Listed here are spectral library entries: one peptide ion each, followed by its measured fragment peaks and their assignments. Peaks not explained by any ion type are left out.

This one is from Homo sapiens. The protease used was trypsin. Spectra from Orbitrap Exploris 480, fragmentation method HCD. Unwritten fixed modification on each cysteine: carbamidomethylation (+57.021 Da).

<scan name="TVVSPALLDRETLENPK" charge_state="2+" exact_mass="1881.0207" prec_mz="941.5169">
<mz>129.102 147.113 173.128 187.108 201.123 226.155 244.093 244.166 282.181 300.192 341.182 358.209 369.213 387.224 487.251 510.292 537.304 701.383 739.902 740.399 748.409 748.911 783.412 791.925 841.459 841.960 896.510 932.513 933.012 986.526 1101.557 1181.652</mz>
<intensity>108 93 452 112 617 155 48 999 54 239 130 343 70 131 104 48 37 61 42 64 326 326 47 372 336 402 52 114 266 231 67 57</intensity>
<label>"y1-18" "y1" "a2" "VS internal" "b2" "y2-18" "EN internal" "y2" "b3-18" "b3" "y3-17" "y3" "b4-18" "b4" "y4" "PALLD internal" "b6-18" "y6" "y13-17^2+" "y13-17^2+ isotope" "y13^2+" "y13^2+ isotope" "y14-17^2+" "y14^2+" "y15^2+" "y15^2+ isotope" "b9" "precursor-18^2+" "precursor-17^2+" "y8" "y9" "b11"</label>
</scan>
Confidence in the match: almost certain, 99%

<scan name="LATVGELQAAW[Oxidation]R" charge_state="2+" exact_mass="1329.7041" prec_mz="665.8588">
<mz>157.133 173.092 173.128 175.119 185.128 201.123 268.166 286.176 300.155 359.182 367.234 377.194 399.223 448.231 519.268 523.275 553.299 564.792 573.799 647.327 656.854 760.411 889.452 928.463 936.517 937.515 946.474 1045.542 1146.591</mz>
<intensity>146 48 276 61 245 124 261 282 41 475 108 98 76 78 142 60 43 56 51 147 72 159 125 70 47 56 999 285 182</intensity>
<label>"a2" "AT internal" "TV-28 internal" "y1" "b2" "TV internal" "b3-18" "b3" "GEL internal" "y2-18" "b4-18" "y2" "VGEL internal" "y3" "y4" "y9^2+" "b6-18" "y10-18^2+" "y10^2+" "y5" "precursor-18^2+" "y6" "y7" "y8-18" "b10-18" "b10-18 isotope" "y8" "y9" "y10"</label>
</scan>
Confidence in the match: highly likely, 90%